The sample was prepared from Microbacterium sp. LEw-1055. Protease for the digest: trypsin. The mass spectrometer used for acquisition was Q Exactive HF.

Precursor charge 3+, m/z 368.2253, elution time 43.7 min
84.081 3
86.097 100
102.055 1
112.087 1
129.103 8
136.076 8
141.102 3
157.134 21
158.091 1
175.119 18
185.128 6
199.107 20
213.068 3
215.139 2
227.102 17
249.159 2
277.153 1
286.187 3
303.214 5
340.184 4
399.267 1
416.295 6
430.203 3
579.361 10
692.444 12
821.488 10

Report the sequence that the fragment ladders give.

With a charge of 3+, the precursor at m/z 368.2253 amounts to 1101.654 Da as a neutral molecule.

y series | from C-terminus | start H2O + H+ (19.018):
y1 175.119: +156.101 = R
y2 303.214: +128.095 = K
y3 416.295: +113.081 = L/I
y4 579.361: +163.066 = Y
y5 692.444: +113.083 = L/I
y6 821.488: +129.044 = E
What remains between the final y ion and the whole peptide (MH+)? 281.17 = a stretch of undetermined residues

That gives <gap 281.17>ELYLKR; these steps do not settle the rest. Leu and Ile weigh the same, so both are written L.

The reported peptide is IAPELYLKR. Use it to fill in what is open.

IAP accounts for the 281.17 gap (calc. 281.174).
The peptide's calculated mass is 1101.655 Da.

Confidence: confident, 99%
Peak identities: {"Imm-K-NH3": 84.081, "Imm-L/I": 86.097, "Imm-E": 102.055, "Imm-R-NH3": 112.087, "Imm-Y": 136.076, "a2": 157.134, "y1-NH3": 158.091, "y1": 175.119, "b2": 185.128, "internal-PE-CO": 199.107, "internal-PE": 227.102, "internal-LY-CO": 249.159, "internal-LY": 277.153, "y2-NH3": 286.187, "y2": 303.214, "internal-PEL": 340.184, "y3-NH3": 399.267, "y3": 416.295, "y4": 579.361, "y5": 692.444, "y6": 821.488}